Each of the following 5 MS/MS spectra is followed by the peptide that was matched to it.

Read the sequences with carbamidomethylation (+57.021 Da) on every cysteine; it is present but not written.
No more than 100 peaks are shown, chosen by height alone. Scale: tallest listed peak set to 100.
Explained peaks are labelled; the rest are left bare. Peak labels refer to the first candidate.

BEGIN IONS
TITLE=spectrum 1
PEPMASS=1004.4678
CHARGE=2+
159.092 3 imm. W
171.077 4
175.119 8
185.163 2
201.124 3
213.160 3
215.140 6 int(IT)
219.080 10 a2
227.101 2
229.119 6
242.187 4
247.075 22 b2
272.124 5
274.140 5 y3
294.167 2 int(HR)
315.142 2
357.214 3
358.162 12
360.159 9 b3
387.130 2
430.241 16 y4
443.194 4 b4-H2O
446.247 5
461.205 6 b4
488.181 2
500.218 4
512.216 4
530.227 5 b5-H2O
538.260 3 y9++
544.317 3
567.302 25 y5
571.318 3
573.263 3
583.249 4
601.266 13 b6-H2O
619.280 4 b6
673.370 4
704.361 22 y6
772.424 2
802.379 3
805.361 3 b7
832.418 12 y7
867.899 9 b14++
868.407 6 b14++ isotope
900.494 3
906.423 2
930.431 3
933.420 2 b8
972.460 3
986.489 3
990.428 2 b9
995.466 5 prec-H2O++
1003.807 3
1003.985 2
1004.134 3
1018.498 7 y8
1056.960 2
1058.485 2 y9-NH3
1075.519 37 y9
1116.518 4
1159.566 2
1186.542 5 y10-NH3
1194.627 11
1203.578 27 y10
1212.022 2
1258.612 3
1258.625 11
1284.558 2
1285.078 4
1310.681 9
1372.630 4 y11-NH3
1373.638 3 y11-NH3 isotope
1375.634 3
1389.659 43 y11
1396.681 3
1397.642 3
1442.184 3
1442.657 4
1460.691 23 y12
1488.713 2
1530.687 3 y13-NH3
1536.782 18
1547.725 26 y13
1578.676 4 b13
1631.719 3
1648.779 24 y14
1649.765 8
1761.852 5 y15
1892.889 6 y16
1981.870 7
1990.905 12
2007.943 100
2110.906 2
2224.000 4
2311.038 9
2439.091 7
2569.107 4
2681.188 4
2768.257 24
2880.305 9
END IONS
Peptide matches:
1. DMITSAWQGWQHHRPSA (confident)
PTMs: none; Cleavages seen: 14 of 16; Species: Streptomyces rimosus

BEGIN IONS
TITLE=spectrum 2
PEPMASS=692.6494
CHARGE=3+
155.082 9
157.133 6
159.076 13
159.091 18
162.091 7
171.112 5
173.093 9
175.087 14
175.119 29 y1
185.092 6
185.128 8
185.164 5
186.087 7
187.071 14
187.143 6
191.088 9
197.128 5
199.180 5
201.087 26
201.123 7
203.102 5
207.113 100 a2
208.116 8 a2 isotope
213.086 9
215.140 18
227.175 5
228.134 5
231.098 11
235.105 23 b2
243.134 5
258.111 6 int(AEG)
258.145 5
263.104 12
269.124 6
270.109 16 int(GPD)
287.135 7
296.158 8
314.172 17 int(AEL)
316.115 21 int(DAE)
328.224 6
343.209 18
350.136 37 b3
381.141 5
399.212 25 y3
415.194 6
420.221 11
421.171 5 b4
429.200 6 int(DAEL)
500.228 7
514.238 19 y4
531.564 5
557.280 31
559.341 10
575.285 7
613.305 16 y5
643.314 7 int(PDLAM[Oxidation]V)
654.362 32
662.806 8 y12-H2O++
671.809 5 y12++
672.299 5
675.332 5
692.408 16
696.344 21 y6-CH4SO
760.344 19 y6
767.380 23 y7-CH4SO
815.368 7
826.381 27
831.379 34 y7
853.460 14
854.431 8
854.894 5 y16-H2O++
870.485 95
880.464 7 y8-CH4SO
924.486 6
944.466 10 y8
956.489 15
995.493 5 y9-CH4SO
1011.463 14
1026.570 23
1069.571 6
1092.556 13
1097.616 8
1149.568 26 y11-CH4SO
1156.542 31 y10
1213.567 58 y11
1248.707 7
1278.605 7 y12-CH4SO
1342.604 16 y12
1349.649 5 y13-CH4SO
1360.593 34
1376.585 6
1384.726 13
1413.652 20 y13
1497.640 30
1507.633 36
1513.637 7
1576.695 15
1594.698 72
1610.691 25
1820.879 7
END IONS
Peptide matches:
1. SFDAELAEGPDLAM[Oxidation]VDSHR (confident)
PTMs: oxidation on M14; Cleavages seen: 14 of 18; Species: Streptomyces rimosus

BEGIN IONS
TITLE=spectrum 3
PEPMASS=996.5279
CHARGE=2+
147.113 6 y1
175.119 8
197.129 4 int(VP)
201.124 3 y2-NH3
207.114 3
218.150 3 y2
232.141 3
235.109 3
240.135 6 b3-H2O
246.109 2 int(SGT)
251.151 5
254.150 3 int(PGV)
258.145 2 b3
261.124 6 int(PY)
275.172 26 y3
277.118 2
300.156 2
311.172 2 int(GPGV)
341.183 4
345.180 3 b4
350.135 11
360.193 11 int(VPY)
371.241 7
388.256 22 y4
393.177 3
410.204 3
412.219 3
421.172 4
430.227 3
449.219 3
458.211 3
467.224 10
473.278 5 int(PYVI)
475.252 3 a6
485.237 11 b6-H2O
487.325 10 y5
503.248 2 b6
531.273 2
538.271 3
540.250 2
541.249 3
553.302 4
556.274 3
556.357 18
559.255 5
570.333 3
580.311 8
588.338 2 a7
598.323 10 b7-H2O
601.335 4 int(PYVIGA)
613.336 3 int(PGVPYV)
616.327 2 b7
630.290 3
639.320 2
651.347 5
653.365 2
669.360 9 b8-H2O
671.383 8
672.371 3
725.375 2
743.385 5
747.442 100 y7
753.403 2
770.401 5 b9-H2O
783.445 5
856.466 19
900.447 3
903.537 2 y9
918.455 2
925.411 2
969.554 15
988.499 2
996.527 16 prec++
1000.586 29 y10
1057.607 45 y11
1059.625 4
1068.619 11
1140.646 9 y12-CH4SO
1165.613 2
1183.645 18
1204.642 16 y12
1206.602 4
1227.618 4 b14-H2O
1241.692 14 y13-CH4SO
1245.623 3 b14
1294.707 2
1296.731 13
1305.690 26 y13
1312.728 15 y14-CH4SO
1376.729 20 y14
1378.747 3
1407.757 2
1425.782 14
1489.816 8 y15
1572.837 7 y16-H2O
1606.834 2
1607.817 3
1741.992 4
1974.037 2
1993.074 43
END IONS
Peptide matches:
1. GSLSGTLATM[Oxidation]GPGVPYVIGAK (confident)
PTMs: oxidation on M10; Cleavages seen: 15 of 20; Species: Streptomyces rimosus

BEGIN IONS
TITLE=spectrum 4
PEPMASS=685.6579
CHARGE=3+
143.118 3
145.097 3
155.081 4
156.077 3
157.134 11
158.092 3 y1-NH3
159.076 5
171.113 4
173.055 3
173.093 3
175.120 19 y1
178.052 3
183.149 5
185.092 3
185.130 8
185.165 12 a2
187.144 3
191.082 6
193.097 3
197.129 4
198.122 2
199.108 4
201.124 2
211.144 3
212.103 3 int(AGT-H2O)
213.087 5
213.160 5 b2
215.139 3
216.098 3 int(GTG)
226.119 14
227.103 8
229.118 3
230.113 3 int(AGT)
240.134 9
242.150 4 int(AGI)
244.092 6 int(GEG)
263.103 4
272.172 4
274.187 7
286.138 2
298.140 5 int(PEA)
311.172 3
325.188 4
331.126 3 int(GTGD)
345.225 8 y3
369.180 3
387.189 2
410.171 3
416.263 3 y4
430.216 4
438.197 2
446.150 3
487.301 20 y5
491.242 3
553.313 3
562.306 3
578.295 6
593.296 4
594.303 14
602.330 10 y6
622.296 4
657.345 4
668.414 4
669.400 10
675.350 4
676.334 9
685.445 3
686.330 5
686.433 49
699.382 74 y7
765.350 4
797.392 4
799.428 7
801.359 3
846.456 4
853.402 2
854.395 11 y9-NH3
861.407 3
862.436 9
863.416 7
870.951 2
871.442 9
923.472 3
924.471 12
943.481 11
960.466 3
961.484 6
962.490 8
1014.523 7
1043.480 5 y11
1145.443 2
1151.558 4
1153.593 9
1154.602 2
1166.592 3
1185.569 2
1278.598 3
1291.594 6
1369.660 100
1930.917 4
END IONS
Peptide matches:
1. LVPEAGTGEGTGDGDPDAAGIR (probable)
PTMs: none; Cleavages seen: 8 of 21; Species: Streptomyces rimosus

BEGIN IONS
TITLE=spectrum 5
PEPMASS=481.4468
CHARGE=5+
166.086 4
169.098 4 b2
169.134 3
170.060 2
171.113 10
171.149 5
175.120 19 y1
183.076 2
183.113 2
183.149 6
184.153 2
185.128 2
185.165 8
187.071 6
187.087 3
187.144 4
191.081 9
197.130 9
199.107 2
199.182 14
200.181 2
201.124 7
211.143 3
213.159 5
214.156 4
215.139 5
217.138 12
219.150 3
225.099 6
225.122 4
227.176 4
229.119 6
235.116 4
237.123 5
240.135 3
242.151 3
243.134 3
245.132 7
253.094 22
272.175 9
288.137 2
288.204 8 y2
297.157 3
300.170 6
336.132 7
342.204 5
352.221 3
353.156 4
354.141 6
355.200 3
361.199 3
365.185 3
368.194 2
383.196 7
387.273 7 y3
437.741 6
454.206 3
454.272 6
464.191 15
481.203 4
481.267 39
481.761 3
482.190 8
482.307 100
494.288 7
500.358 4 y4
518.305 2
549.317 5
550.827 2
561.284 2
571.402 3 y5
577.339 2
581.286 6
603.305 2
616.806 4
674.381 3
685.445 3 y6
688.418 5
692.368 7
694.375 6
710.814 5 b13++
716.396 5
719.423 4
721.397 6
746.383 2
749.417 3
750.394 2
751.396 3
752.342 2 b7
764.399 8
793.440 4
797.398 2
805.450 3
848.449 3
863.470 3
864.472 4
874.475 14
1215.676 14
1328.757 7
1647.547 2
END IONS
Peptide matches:
1. APHSPFDHTATEELGQNALVIR (probable)
PTMs: none; Cleavages seen: 9 of 21; Species: Streptomyces rimosus

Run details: The sample derives from Streptomyces rimosus subsp. rimosus. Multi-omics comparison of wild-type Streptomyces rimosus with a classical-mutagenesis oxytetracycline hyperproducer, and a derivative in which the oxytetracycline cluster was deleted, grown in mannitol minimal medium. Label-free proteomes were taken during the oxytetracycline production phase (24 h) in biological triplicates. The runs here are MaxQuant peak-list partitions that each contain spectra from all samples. Digested with trypsin. Measured on Q Exactive HF. Processing: isotope clusters collapsed and converted to charge 1; other peaks left as measured.